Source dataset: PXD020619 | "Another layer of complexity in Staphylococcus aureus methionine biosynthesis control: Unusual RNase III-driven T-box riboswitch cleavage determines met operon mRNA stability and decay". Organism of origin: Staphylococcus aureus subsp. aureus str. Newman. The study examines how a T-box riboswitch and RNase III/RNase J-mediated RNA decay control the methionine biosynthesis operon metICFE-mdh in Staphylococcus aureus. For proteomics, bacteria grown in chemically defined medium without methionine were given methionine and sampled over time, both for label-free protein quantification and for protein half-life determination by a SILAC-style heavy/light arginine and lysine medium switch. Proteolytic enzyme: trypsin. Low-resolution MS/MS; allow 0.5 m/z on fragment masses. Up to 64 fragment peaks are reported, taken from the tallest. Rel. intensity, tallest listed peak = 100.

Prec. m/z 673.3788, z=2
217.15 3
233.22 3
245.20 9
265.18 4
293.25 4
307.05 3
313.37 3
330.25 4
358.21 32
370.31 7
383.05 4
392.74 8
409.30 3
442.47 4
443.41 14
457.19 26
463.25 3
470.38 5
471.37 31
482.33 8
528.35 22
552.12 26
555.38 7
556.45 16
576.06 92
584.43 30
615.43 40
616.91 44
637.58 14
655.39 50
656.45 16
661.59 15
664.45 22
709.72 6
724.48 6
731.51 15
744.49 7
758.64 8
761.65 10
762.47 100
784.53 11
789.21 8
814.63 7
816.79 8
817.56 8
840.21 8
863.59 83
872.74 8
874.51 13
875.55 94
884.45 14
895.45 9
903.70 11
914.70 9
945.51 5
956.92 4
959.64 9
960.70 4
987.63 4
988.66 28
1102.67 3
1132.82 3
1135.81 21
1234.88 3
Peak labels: y3 (313.37); y4 (370.31); y5 (457.19); y6 (528.35); y7 (615.43); y8 (762.47); y9 (875.55); y10 (988.66); y11 (1135.81); y12²⁺ (616.91); b3 (358.21); b4 (471.37); b5 (584.43); b6 (731.51); y8-H2O (744.49); a3 (330.25); a4 (443.41); a5 (556.45); precursor-H2O²⁺ (664.45)
Putative peptide: LPFILFSASGGAR[Label:13C(6)15N(4)]
Posterior probability: 99%
Runners-up: nothing close
Modifications: a heavy SILAC label on R13; Molecular formula: C57[13C]6H98N12[15N]4O16; Organism: Staphylococcus aureus; Precursor neutral mass: 1344.743 Da; Order not shown by the fragments: G11-R13